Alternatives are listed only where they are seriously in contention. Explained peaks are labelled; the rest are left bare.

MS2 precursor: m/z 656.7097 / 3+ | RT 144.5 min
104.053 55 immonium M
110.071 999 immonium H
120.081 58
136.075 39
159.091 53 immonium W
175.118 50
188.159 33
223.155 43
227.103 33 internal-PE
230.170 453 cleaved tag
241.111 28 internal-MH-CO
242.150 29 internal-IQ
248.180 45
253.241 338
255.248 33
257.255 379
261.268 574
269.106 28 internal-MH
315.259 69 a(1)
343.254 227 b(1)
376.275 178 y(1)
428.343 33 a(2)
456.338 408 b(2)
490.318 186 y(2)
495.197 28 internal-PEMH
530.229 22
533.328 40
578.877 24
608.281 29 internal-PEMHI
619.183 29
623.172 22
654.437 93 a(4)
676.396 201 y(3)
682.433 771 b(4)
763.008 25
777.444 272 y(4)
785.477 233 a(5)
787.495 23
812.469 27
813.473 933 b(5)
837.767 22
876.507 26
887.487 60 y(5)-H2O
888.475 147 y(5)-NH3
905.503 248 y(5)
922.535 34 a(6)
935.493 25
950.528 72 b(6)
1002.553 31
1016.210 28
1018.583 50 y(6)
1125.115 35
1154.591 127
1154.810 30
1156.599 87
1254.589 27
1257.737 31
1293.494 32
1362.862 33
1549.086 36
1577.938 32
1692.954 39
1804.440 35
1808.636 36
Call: [TMT6plex]-IIPEMHIQTWNK[TMT6plex]
Certainty: 99%
Competing matches: nothing close
Calculated mass: 1967.1068 Da
Backbone bonds with an ion: 10 of 11
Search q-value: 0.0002
Taxon: Mytilus galloprovincialis
Measured neutral mass: 1967.107 Da
Stretches of unproven order: P3-E4

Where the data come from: The analysed material came from Mytilus galloprovincialis. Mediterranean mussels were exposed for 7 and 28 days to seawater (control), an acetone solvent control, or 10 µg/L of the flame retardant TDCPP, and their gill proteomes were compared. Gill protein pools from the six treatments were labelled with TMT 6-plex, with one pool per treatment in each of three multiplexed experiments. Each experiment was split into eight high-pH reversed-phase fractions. The sample: run type: fraction series; material: gills; mixed conditions: control, solvent control (acetone) and TDCPP 10 µg/L at 7 and 28 days; extract: high pH reversed-phase peptide fraction; fraction: fraction 7. Digestion protease: trypsin. Mass spectrometer: LTQ Orbitrap Elite.